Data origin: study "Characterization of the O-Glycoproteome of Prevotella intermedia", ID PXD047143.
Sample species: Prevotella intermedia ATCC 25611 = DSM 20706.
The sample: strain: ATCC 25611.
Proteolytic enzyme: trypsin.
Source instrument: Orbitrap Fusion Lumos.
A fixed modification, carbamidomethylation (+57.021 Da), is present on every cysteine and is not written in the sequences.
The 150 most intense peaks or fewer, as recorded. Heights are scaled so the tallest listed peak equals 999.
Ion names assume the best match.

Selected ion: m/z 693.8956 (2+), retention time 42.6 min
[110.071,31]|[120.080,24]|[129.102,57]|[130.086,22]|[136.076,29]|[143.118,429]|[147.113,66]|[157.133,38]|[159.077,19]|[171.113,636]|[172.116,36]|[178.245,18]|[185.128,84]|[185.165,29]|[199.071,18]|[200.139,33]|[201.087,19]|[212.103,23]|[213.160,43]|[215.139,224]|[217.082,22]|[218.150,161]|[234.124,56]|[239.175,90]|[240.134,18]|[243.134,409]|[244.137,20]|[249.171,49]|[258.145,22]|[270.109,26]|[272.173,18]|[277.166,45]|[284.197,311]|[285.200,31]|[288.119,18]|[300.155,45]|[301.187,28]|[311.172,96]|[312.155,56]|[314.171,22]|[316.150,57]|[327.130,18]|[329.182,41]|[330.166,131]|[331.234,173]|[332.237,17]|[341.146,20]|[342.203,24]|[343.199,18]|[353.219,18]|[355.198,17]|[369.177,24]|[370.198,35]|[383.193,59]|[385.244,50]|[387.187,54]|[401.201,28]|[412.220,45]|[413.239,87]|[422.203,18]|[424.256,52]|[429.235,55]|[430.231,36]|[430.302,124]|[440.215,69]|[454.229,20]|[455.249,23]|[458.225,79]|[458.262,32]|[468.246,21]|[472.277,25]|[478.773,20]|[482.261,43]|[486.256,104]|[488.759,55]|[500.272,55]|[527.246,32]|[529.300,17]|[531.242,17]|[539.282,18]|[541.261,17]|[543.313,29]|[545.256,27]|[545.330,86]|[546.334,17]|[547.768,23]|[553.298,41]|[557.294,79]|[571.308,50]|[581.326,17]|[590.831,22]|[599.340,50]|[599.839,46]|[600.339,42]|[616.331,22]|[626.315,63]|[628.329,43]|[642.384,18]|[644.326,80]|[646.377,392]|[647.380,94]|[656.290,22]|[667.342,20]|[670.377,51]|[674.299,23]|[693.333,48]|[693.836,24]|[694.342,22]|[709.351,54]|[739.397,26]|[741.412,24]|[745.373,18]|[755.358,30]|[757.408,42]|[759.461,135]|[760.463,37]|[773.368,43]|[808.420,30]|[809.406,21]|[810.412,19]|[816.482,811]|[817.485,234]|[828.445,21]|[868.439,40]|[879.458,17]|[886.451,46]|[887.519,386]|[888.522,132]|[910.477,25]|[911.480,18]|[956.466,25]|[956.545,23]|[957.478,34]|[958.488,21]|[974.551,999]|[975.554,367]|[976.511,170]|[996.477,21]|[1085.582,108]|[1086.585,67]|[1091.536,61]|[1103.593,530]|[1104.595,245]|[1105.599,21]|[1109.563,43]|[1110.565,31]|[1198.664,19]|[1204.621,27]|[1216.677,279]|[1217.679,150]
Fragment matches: [(147.113, "y1"), (218.150, "y2"), (331.234, "y3"), (430.302, "y4"), (545.330, "y5"), (646.377, "y6"), (759.461, "y7"), (816.482, "y8"), (887.519, "y9"), (974.551, "y10"), (1103.593, "y11"), (1216.677, "y12"), (171.113, "b2"), (284.197, "b3"), (413.239, "b4"), (500.272, "b5"), (571.308, "b6"), (628.329, "b7"), (741.412, "b8"), (129.102, "y1-H2O"), (130.086, "y1-NH3"), (200.139, "y2-H2O"), (956.545, "y10-H2O"), (478.773, "y10-H2O 2+"), (1085.582, "y11-H2O"), (1198.664, "y12-H2O"), (482.261, "b5-H2O"), (553.298, "b6-H2O"), (143.118, "a2"), (385.244, "a4"), (472.277, "a5"), (543.313, "a6"), (600.339, "a7"), (159.077, "SA internal"), (185.165, "VL-CO internal"), (199.071, "ES-H2O internal"), (213.160, "VL internal"), (215.139, "IT internal"), (217.082, "ES internal"), (243.134, "LE internal"), (270.109, "ESA-H2O internal"), (288.119, "ESA internal"), (312.155, "LES-H2O internal"), (316.150, "TDV internal"), (329.182, "SAGI internal"), (330.166, "LES internal"), (342.203, "VLE internal"), (343.199, "AGIT internal"), (387.187, "GITD internal"), (401.201, "LESA internal"), (429.235, "VLES internal"), (172.116, "b2 iso1"), (244.137, "LE internal iso1"), (285.200, "b3 iso1"), (332.237, "y3 iso1"), (546.334, "y5 iso1"), (647.380, "y6 iso1"), (760.463, "y7 iso1"), (817.485, "y8 iso1"), (888.522, "y9 iso1"), (975.554, "y10 iso1"), (1086.585, "y11-H2O iso1"), (1104.595, "y11 iso1"), (1105.599, "y11 iso2"), (1217.679, "y12 iso1")]
Candidate peptides:
1) AVLESAGITDVIAK: 99%
Mass error: +0.0 ppm
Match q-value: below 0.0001
Protein's organism: Prevotella intermedia
Neutral mass: 1385.777 Da
Stretches of unproven order: A1-V2
Another precursor seems to contribute: IAIDPAVGLNDYK (2+, m/z 694.87): b2 185.128, b6 581.326, y6 709.351, y7 808.420, y8 879.458, y9 976.511, y10 1091.536, y11 1204.621